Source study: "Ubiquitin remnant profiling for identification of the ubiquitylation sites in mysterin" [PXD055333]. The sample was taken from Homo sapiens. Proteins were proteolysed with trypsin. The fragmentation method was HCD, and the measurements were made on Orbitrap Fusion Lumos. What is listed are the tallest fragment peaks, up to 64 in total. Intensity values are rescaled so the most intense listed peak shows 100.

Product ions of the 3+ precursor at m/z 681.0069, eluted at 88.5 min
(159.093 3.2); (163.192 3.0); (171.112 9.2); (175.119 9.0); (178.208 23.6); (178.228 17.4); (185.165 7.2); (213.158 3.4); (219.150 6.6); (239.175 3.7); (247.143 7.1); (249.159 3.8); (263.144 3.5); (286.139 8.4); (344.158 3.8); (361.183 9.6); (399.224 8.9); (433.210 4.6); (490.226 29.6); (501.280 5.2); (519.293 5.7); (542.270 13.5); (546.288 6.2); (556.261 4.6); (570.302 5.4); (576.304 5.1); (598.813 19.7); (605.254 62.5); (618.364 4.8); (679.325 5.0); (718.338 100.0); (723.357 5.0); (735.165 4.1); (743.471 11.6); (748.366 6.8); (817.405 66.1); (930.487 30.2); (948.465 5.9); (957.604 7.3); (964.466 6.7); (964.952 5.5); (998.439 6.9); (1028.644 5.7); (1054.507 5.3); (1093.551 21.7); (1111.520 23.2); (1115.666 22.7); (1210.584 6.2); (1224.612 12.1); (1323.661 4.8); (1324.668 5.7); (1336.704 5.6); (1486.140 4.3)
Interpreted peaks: {"718.338": "y6", "817.405": "y7", "605.254": "y5", "930.487": "y8", "490.226": "y4", "1111.520": "b8", "1093.551": "y9", "1224.612": "b9", "361.183": "y3", "171.112": "b2", "175.119": "y1", "399.224": "b4", "286.139": "internal GLD", "185.165": "internal LV-CO", "748.366": "y11²⁺", "964.466": "y15²⁺", "546.288": "b5", "948.465": "b7", "519.293": "internal K[GG]YL", "1324.668": "b10+i", "679.325": "internal C[Carbamidomethyl]K[GG]YL", "618.364": "internal K[GG]YLV", "1323.661": "b10", "556.261": "b8²⁺", "433.210": "internal GLDF", "344.158": "y3-NH3", "213.158": "internal LV"}
Ranked matches:
1. IGLDFC[Carbamidomethyl]K[GG]YLVLDEADR (0.99)
Modifications: carbamidomethylation on C6 and a diglycine remnant of ubiquitin on K7 | Monoisotopic mass: 2039.9986 Da | Mass error: +0.1 ppm | Cleavages seen: 12 of 15 | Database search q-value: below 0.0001